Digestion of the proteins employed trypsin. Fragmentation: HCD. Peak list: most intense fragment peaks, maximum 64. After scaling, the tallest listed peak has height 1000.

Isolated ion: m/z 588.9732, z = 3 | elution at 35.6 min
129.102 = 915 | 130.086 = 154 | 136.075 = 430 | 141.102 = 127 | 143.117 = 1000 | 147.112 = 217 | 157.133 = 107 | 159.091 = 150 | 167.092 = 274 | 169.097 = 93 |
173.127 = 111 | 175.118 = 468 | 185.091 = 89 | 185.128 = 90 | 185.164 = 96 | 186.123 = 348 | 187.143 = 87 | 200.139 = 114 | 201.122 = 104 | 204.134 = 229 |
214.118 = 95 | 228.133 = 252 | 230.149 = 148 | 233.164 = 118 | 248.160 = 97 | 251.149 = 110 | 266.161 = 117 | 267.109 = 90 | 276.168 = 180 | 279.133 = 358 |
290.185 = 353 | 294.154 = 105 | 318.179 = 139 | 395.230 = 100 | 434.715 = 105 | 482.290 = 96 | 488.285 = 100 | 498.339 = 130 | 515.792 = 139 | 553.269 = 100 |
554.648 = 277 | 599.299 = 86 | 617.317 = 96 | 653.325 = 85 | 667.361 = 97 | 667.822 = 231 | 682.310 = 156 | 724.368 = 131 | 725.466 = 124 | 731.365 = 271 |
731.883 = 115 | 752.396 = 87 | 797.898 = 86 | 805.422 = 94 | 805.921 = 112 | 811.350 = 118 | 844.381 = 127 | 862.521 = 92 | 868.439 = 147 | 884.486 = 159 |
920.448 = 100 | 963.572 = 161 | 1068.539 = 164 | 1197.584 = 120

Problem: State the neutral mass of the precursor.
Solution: 1763.898 Da, the result of (m/z minus 1.00728) times 3.

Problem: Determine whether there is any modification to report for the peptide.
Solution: Yes, record carbamidomethylation on the N-terminus.

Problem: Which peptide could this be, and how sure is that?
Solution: [Carbamidomethyl]-LFLHESIHNEVVDR
Match confidence: strong, 85%
Also possible: something else - very weak, 15%

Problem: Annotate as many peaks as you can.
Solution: 175.12 (y1) | 488.29 (y4) | 617.32 (y5) | 731.37 (y6) | 434.72 (y7^2) | 1068.54 (y9) | 1197.58 (y10) | 599.30 (y10^2) | 667.82 (y11^2) | 724.37 (y12^2) | 797.90 (y13^2) | 318.18 (b2) | 143.12 (a1) | 290.19 (a2)

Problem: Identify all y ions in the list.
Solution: y1, y4, y5, y6, y7, y9, y10, y11, y12 and y13.

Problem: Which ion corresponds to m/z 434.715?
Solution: The annotation at m/z 434.715 is y7^2, which stands for the last 7 residues (HNEVVDR), charge 2+.

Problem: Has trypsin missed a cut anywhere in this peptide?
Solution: No.

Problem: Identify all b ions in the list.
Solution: b2.